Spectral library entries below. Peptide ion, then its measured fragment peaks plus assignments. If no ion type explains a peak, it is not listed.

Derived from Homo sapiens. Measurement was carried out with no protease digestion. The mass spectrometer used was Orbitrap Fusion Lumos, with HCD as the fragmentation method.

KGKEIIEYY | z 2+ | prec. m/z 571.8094
136.076; 999 = imm. Y
182.081; 692 = y1
243.134; 93 = int. EI
265.119; 92 = int. EY-28
293.113; 94 = int. EY
314.219; 51 = b3
345.145; 594 = y2
399.739; 78 = b7^2+
425.251; 66 = b4-18
481.272; 151 = b8^2+
528.350; 57 = a5
556.346; 152 = b5
641.435; 57 = a6
669.430; 326 = b6
770.475; 56 = a7
780.462; 127 = b7-18
798.473; 776 = b7
943.522; 57 = b8-18
961.538; 453 = b8
Posterior probability: 99%

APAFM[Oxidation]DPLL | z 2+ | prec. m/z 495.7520
120.081; 229 = imm. F
132.102; 528 = y1
169.097; 40 = b2
240.135; 41 = b3
245.186; 61 = y2
387.204; 51 = b4
410.138; 46 = int. FM[Oxidation]D
463.200; 248 = int. PAFM[Oxidation]
534.240; 122 = b5
578.228; 204 = int. PAFM[Oxidation]D
585.267; 72 = b6-64
631.252; 184 = b6-18
649.265; 999 = b6
682.321; 70 = b7-64
746.318; 197 = b7
795.400; 80 = b8-64
831.404; 117 = a8
859.402; 188 = b8
Posterior probability: 95%

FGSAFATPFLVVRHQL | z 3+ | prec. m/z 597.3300
110.071; 74 = imm. H
120.081; 999 = imm. F
132.102; 175 = y1
177.102; 96 = a2
191.117; 69 = int. AF-28
205.097; 213 = b2
219.113; 101 = int. AF
243.134; 154 = y2-17
245.128; 92 = int. PF
274.118; 102 = b3-18
292.129; 110 = b3
345.155; 62 = b4-18
457.279; 99 = int. PFLV
553.321; 107 = y4
554.835; 395 = y9^2+
605.359; 121 = y10^2+
631.871; 69 = y11-18^2+
640.878; 96 = y11^2+
641.378; 116 = y11^2+ 13C
652.390; 161 = y5
714.411; 109 = y12^2+
714.913; 116 = y12^2+ 13C
751.456; 183 = y6
821.956; 85 = y15^2+
864.542; 142 = y7
1011.610; 89 = y8
1108.662; 525 = y9
1209.710; 91 = y10
Posterior probability: 99%

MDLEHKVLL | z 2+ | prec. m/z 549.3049
110.071; 326 = imm. H
132.102; 325 = y1
219.080; 346 = a2
245.186; 752 = y2
247.075; 932 = b2
360.159; 286 = b3
426.271; 355 = y7^2+
427.216; 255 = b7^2+
472.350; 286 = y4
478.313; 188 = int. HKVL
483.753; 569 = b8^2+
508.287; 189 = int. LEHK
540.302; 474 = precursor-18^2+
609.409; 601 = y5
626.260; 194 = b5
720.441; 528 = y6-18
738.450; 375 = y6
754.355; 711 = b6
851.536; 215 = y7
853.425; 999 = b7
966.556; 331 = y8
Posterior probability: 99%

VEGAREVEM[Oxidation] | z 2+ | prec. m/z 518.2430
159.076; 35 = int. EG-28
166.053; 296 = y1
187.071; 33 = int. EG
201.123; 427 = a2
229.118; 265 = b2
277.085; 148 = y2-18
286.140; 40 = b3
295.096; 49 = y2
486.243; 44 = precursor-64^2+
624.313; 52 = b6-18
642.319; 135 = b6
713.392; 60 = a7
741.389; 162 = b7
743.368; 359 = y7-64
789.358; 121 = y7-18
807.367; 999 = y7
842.440; 35 = a8
870.432; 326 = b8
872.417; 117 = y8-64
918.400; 85 = y8-18
936.409; 389 = y8
Posterior probability: 99%